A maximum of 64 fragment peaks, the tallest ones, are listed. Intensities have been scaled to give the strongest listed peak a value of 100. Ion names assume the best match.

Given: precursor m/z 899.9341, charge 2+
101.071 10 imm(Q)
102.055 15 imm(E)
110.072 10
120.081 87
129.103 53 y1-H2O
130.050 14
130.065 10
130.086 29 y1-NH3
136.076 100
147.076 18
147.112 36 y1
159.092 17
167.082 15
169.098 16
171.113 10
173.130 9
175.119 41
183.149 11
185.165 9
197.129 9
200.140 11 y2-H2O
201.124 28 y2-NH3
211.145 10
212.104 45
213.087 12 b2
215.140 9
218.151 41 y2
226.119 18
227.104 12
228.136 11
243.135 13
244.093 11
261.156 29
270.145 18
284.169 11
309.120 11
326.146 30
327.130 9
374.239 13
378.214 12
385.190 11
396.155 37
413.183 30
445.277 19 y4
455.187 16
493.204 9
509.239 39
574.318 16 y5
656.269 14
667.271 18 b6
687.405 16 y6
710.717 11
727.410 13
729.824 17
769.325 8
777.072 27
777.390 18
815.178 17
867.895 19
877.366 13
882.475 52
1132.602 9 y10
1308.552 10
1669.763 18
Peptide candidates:
- [Gln->pyro-Glu]-QTPNNEMNSLLENIAK: strong
Modified residues: cyclisation to pyroglutamate on the N-terminus; Backbone bonds with an ion: 7 of 15; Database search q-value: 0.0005; Source protein: Mediator of RNA polymerase II transcription subunit 12 (MED12, Q93074); Taxon: Homo sapiens; Measured neutral mass: 1797.854 Da; Order not fixed by the main ion series: Q1-T2, P3-E6, M7-L10, N13-I14

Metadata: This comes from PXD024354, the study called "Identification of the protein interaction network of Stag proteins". The sample was prepared from Homo sapiens. The study maps chromatin-bound STAG1 (SA1) interaction partners in HCT116 cells with and without acute auxin-induced RAD21 (cohesin) degradation. SA1 immunoprecipitations from untreated, auxin-treated, control siRNA and SA1 siRNA cells, plus IgG mock pulldowns, were compared by label-free quantification in three biological replicates. Sample conditions: strain: HCT116 RAD21-mAID-mClover OsTIR1; material: chromatin-bound protein immunoprecipitate. The proteins were cleaved with trypsin. Instrument used: Q Exactive. The software merged each recognised isotope cluster into one peak at charge 1.